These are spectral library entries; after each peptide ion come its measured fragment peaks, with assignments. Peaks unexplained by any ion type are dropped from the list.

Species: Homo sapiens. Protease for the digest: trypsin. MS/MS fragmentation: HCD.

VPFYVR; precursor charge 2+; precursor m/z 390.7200
112.09   27 imm. R-NH3,
120.08   229 imm. F,
136.08   70 imm. Y,
157.11   35 y(1)-H2O+,
158.09   53 y(1)-NH3+,
169.13   93 a(2)+,
175.12   427 y(1)+,
197.13   53 b(2)+,
257.16   75 y(2)-NH3+,
274.19   87 y(2)+,
341.19   384 y(5)++,
408.19   58 int(PFY),
420.22   38 y(3)-NH3+,
437.25   719 y(3)+,
567.29   40 y(4)-NH3+,
584.32   999 y(4)+,
681.37   278 y(5)+
Estimated probability: 0.90

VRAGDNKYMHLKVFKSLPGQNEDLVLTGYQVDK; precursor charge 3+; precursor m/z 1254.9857
101.07   14 imm. Q,
129.10   16 y(1)-H2O+,
130.09   12 y(1)-NH3+,
136.08   12 imm. Y,
147.11   36 y(1)+,
173.13   53 int(SL-CO),
187.15   23 int(LT-CO),
201.12   21 int(SL),
215.14   24 int(LT),
262.14   51 y(2)+,
283.14   76 int(PGQ),
298.18   14 int(SLP),
344.18   14 y(3)-NH3+,
361.21   35 y(3)+,
397.19   30 int(PGQN),
489.27   49 y(4)+,
526.23   45 int(PGQNE),
641.26   51 int(PGQNED),
652.33   15 y(5)+,
709.36   88 y(6)+,
810.40   113 y(7)+,
879.44   24 y(16)-H2O++,
879.94   77 y(16)-NH3++,
888.45   999 y(16)++,
923.49   167 y(8)+,
944.99   14 y(17)++,
979.50   12 y(18)-H2O++,
988.51   66 y(18)++,
1022.56   86 y(9)+,
1035.52   12 b(9)+,
1135.64   47 y(10)+,
1250.67   56 y(11)+,
1379.71   28 y(12)+,
1493.76   45 y(13)+,
1678.84   24 y(15)+,
1775.89   25 y(16)+,
1976.01   40 y(18)+
Estimated probability: 0.90

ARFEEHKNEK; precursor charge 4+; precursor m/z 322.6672
110.07   252 imm. H,
112.09   76 imm. R-NH3,
120.08   999 imm. F,
129.10   473 y(1)-H2O+,
130.09   190 y(1)-NH3+,
147.11   187 y(1)+,
211.12   961 b(2)-NH3+,
219.12   45 y(5)+++,
228.15   524 b(2)+,
249.10   116 int(EH-H2O),
249.12   62 int(FE-CO),
258.14   145 y(2)-H2O+,
266.16   62 int(HK),
267.11   56 int(EH),
276.16   66 y(2)+,
277.12   41 int(FE),
304.18   47 int(RF),
319.17   54 y(5)-H2O++,
328.18   231 y(5)++,
347.22   162 a(3)+,
372.19   48 y(3)-H2O+,
373.17   76 y(3)-NH3+,
375.21   136 b(3)+,
383.69   158 y(6)-H2O++,
390.20   173 y(3)+,
406.21   112 y(9)+++,
433.22   71 int(RFE),
448.22   115 y(7)-H2O++,
476.26   124 a(4)+,
501.26   53 y(4)-NH3+,
504.26   144 b(4)+,
509.24   51 int(EHKN),
518.29   181 y(4)+,
562.26   88 int(RFEE),
605.30   49 a(5)+,
633.30   50 b(5)+,
655.35   40 y(5)+
Estimated probability: 0.99

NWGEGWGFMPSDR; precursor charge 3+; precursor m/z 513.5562
104.05   283 imm. M,
120.08   681 imm. F,
158.09   22 y(1)-NH3+,
159.09   161 imm. W,
175.12   228 y(1)+,
177.10   46 int(GF-CO),
185.09   18 int(PS),
205.10   17 int(GF),
216.11   22 int(WG-CO),
237.62   172 y(4)++,
244.11   38 int(WG),
273.12   19 y(2)-NH3+,
273.14   105 a(2)+,
290.15   21 y(2)+,
301.13   77 b(2)+,
358.15   22 b(3)+,
360.15   23 y(3)-NH3+,
377.18   117 y(3)+,
430.17   18 int(WGEG),
456.22   41 y(4)-H2O+,
457.21   70 y(4)-NH3+,
474.23   999 y(4)+,
487.20   29 b(4)+,
527.19   21 b(5)-NH3+,
605.27   206 y(5)+,
713.27   21 b(6)-NH3+,
752.34   37 y(6)+,
769.31   25 b(7)-H2O+,
770.29   88 b(7)-NH3+,
787.32   69 b(7)+,
809.37   81 y(7)+,
917.36   53 b(8)-NH3+,
934.39   29 b(8)+
Estimated probability: 0.99

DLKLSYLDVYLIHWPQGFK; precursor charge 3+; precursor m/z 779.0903
110.07   146 imm. H,
120.08   48 imm. F,
129.10   999 y(1)-H2O+,
130.09   54 y(1)-NH3+,
136.08   305 imm. Y,
147.11   90 y(1)+,
201.12   270 a(2)+,
223.11   88 int(SY-CO),
229.12   64 b(2)+,
242.19   83 int(LK),
251.10   105 int(SY),
277.16   52 y(2)-NH3+,
294.18   54 y(2)+,
324.15   71 int(HW),
339.20   54 b(3)-H2O+,
346.18   74 int(LSY-H2O),
351.20   131 y(3)+,
357.22   80 b(3)+,
364.19   61 int(LSY),
392.18   71 int(YLD),
450.23   261 y(7)++,
452.29   135 b(4)-H2O+,
470.30   269 b(4)+,
491.25   65 int(YLDV),
506.77   92 y(8)++,
557.33   48 b(5)+,
563.32   50 y(9)++,
576.32   856 y(5)+,
644.85   64 y(10)++,
645.35   70 y(10)++ isotope,
694.38   118 y(11)++,
703.05   162 y(17)+++,
703.39   252 y(17)+++ isotope,
720.40   86 b(6)+,
751.90   68 y(12)++,
762.40   479 y(6)+,
808.44   110 y(13)++,
889.97   96 y(14)++,
899.46   494 y(7)+,
933.49   317 y(15)++,
948.51   142 b(8)+,
990.03   218 y(16)++,
990.53   356 y(16)++ isotope,
1012.54   268 y(8)+,
1047.58   124 b(9)+,
1054.08   67 y(17)++,
1125.63   167 y(9)+,
1210.64   75 b(10)+,
1288.69   192 y(10)+,
1387.76   52 y(11)+,
1502.79   52 y(12)+,
1503.80   53 y(12)+ isotope
Estimated probability: 0.99